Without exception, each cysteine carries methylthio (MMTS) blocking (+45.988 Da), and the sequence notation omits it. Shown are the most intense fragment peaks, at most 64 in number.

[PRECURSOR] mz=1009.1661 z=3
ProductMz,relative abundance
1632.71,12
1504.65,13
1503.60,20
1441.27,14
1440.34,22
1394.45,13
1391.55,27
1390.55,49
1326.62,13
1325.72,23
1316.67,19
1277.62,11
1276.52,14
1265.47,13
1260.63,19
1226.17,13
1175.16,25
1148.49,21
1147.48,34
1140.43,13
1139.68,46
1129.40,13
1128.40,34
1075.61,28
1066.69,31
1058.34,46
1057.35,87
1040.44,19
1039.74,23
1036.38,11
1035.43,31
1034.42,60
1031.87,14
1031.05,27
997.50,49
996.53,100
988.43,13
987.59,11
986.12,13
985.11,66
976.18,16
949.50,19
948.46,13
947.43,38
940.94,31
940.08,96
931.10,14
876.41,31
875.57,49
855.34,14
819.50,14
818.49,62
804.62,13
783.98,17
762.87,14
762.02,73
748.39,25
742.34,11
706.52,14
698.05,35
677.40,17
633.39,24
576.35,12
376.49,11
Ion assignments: 576.35 -> y6 | 633.39 -> b11++ or y18+++ | 677.40 -> y7 | 698.05 -> b12++ | 742.34 -> b6 | 748.39 -> y8 | 762.02 -> b13++ or y22+++ | 818.49 -> b14++ | 855.34 -> b7 | 875.57 -> b15++ | 876.41 -> y9 | 940.08 -> b16++ | 947.43 -> y10 | 948.46 -> y10 M+1 | 949.50 -> y18++ | 985.11 -> y19++ | 987.59 -> b17-H2O++ | 996.53 -> b17++ | 1031.05 -> b18-H2O++ | 1034.42 -> y11 | 1035.43 -> y11 M+1 | 1039.74 -> b18++ | 1057.35 -> b9 | 1058.34 -> b9 M+1 | 1075.61 -> b19++ | 1128.40 -> b10 | 1129.40 -> b10 M+1 | 1139.68 -> b20++ | 1147.48 -> y12 | 1148.49 -> y12 M+1 | 1175.16 -> b21++ | 1265.47 -> b11 | 1276.52 -> y13 | 1277.62 -> y13 M+1 | 1316.67 -> b24-H2O++ | 1325.72 -> b24++ | 1390.55 -> y14 | 1391.55 -> y14 M+1 | 1394.45 -> b12 | 1440.34 -> b27++ | 1503.60 -> y15 | 1504.65 -> y15 M+1
Top candidate: RQAEQELSDAHEQLNELSAQATSISAAK (prob. 99%)
Precursor mass error: +0.5 ppm
Bonds covered: 18 of 27
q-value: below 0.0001
Species: Bemisia tabaci

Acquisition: The sample comes from Bemisia tabaci. The sample: material: whole adult insects; medium: cotton seedlings. Digestion of the proteins employed trypsin. Note that the instrument was LTQ Orbitrap Velos. The fragment scans are low resolution (about ±0.5 m/z).